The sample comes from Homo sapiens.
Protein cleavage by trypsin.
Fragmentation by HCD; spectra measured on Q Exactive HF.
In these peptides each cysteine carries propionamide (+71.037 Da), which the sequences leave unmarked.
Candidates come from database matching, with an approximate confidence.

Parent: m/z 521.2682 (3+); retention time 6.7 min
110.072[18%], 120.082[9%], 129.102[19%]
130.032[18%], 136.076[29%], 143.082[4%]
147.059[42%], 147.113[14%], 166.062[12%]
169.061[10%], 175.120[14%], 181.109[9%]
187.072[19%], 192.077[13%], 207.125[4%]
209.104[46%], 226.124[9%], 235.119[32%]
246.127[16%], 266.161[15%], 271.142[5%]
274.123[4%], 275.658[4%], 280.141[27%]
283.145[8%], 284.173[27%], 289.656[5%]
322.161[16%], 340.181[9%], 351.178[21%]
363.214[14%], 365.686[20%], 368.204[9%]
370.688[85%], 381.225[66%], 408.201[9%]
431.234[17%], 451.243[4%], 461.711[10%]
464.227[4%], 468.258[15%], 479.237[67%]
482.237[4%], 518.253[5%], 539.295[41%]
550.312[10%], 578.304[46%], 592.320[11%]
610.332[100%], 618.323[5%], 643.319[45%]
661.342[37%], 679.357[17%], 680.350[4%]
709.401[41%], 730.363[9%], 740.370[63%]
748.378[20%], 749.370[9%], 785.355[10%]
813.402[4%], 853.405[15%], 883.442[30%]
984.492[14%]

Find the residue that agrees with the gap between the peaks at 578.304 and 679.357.
gap=101.053; residue=threonine (T); residue mass=101.048

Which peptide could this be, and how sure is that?
AHAAQVTCVAASPHK, probability 99%

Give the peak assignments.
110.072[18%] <imm. H>, 120.082[9%] <unassigned>, 129.102[19%] <y1-H2O>
130.032[18%] <unassigned>, 136.076[29%] <unassigned>, 143.082[4%] <int. AA>
147.059[42%] <unassigned>, 147.113[14%] <y1>, 166.062[12%] <unassigned>
169.061[10%] <unassigned>, 175.120[14%] <unassigned>, 181.109[9%] <a2>
187.072[19%] <unassigned>, 192.077[13%] <unassigned>, 207.125[4%] <int. PH-CO>
209.104[46%] <b2>, 226.124[9%] <unassigned>, 235.119[32%] <int. PH>
246.127[16%] <int. CV-CO>, 266.161[15%] <y2-H2O>, 271.142[5%] <int. AAQ>
274.123[4%] <int. CV>, 275.658[4%] <unassigned>, 280.141[27%] <b3>
283.145[8%] <unassigned>, 284.173[27%] <y2>, 289.656[5%] <b6++>
322.161[16%] <unassigned>, 340.181[9%] <b7++>, 351.178[21%] <b4>
363.214[14%] <y3-H2O>, 365.686[20%] <unassigned>, 368.204[9%] <unassigned>
370.688[85%] <unassigned>, 381.225[66%] <y3>, 408.201[9%] <int. HAAQ>
431.234[17%] <unassigned>, 451.243[4%] <a5>, 461.711[10%] <unassigned>
464.227[4%] <unassigned>, 468.258[15%] <y4>, 479.237[67%] <b5>
482.237[4%] <unassigned>, 518.253[5%] <unassigned>, 539.295[41%] <y5>
550.312[10%] <a6>, 578.304[46%] <b6>, 592.320[11%] <y6-H2O>
610.332[100%] <y6>, 618.323[5%] <unassigned>, 643.319[45%] <unassigned>
661.342[37%] <b7-H2O>, 679.357[17%] <b7>, 680.350[4%] <unassigned>
709.401[41%] <y7>, 730.363[9%] <unassigned>, 740.370[63%] <unassigned>
748.378[20%] <unassigned>, 749.370[9%] <unassigned>, 785.355[10%] <unassigned>
813.402[4%] <unassigned>, 853.405[15%] <b8>, 883.442[30%] <y8>
984.492[14%] <y9>

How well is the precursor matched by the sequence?
Using the theoretical m/z of 521.2683, one obtains an error of -0.2 ppm.

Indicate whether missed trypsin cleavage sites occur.
Count: 0.